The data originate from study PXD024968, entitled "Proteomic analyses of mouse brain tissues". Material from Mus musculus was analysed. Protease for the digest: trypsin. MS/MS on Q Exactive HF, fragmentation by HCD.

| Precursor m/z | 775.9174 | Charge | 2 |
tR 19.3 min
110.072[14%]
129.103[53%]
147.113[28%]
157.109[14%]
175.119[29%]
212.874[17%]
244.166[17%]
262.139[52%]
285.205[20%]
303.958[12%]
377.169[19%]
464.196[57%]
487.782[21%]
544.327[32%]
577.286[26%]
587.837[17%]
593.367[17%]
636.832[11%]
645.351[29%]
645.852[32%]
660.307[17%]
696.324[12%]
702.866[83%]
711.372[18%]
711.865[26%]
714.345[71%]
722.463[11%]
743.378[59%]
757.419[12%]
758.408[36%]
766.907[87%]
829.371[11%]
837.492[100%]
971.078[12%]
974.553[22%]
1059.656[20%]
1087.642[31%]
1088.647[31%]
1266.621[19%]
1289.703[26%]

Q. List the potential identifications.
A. RKPLNIDHLSDDK
Confidence: firm, 99%
Other contenders: none

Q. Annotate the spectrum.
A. y1 (147.113), y2 (262.139), y3 (377.169), y4 (464.196), y5 (577.286), y6 (714.345), y7 (829.371), y11 (1266.621), b2 (285.205), b6 (722.463), b7 (837.492), b8 (974.553), b8^2+ (487.782), b9 (1087.642), b9^2+ (544.327), b10^2+ (587.837), b11 (1289.703), b11^2+ (645.351), b12^2+ (702.866), y1-H2O (129.103), y6-H2O (696.324), b11-NH3^2+ (636.832), p-H2O^2+ (766.907), imm(H) (110.072), b11^2+ 13C (645.852), b9 13C (1088.647)

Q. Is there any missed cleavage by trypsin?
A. Missed cleavages: 1; C-terminal to R1.

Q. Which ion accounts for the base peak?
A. m/z 837.492 is identified as b7, representing the first 7 residues (RKPLNID), charge 1+.

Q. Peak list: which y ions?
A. y1, y2, y3, y4, y5, y6, y7 and y11.

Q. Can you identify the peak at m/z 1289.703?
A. Assignment for m/z 1289.703: b11, i.e. the first 11 residues (RKPLNIDHLSD), charge 1+.